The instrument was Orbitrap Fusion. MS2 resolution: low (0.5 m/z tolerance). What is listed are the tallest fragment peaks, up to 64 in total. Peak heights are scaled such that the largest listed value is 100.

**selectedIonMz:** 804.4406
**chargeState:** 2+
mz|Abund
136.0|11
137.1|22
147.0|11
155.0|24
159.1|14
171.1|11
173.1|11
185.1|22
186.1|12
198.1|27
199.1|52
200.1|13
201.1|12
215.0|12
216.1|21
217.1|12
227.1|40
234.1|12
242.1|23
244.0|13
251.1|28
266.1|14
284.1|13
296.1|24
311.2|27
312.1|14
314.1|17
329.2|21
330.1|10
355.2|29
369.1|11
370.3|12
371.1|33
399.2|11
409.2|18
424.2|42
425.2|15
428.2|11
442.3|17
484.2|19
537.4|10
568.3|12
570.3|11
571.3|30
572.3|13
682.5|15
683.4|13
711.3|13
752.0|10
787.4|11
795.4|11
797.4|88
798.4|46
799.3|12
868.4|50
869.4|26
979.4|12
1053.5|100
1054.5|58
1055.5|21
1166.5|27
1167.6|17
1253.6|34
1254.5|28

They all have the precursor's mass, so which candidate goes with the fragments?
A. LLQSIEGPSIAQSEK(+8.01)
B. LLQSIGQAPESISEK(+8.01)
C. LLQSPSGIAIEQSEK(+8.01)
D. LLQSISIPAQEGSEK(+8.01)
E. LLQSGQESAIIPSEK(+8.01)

Pick B, LLQSIGQAPESISEK(+8.01).

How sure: 0.99
Fragment ions: 155.0 = y1; 284.1 = y2; 371.1 = y3; 484.2 = y4; 571.3 = y5; 797.4 = y7; 399.2 = y7++; 868.4 = y8; 1053.5 = y10; 1166.5 = y11; 1253.6 = y12; 227.1 = b2; 355.2 = b3; 442.3 = b4; 137.1 = y1-H2O; 266.1 = y2-H2O; 979.4 = y9-NH3; 424.2 = b4-H2O; 199.1 = a2; 795.4 = precursor-H2O++; 572.3 = y5 M+1; 798.4 = y7 M+1; 869.4 = y8 M+1; 1054.5 = y10 M+1; 1167.6 = y11 M+1; 1254.5 = y12 M+1